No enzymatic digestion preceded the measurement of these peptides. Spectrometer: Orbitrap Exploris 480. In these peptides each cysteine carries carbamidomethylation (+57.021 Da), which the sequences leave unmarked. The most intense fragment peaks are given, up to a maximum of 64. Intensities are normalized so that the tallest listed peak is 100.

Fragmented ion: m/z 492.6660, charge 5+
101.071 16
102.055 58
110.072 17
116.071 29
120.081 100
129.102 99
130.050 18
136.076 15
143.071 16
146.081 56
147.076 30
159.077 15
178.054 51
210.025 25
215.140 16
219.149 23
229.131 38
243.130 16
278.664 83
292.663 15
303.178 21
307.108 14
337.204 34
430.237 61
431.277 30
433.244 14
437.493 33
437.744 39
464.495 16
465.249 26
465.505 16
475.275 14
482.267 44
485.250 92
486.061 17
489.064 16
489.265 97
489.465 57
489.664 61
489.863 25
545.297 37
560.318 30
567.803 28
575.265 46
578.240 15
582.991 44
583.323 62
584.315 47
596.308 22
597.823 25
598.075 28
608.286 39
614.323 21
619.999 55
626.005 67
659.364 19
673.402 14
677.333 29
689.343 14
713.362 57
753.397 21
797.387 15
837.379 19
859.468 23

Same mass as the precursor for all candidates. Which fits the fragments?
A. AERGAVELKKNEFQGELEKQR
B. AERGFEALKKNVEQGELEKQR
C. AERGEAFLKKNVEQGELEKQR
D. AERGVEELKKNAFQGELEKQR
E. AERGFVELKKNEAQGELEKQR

Pick A, AERGAVELKKNEFQGELEKQR. The matched b and y ions number 19 for A, 8 for B, 8 for C, 9 for D and 8 for E.

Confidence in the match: very strong
Matched peaks:
303.178 y2+
431.277 y3+
560.318 y4+
673.402 y5+
337.204 y5++
859.468 y7+
430.237 y7++
567.803 y9++
689.343 y11++
753.397 y12++
545.297 y13+++
582.991 y14+++
626.005 y15+++
485.250 b5+
243.130 b5++
584.315 b6+
292.663 b6++
713.362 b7+
596.308 b16+++
489.064 prec-H2O^5
489.265 prec-NH3^5
101.071 immonium Q
102.055 immonium E
120.081 immonium F
489.465 prec-NH3^5 isotope
489.664 prec-NH3^5 2nd isotope
489.863 prec-NH3^5 3rd isotope
583.323 y14+++ isotope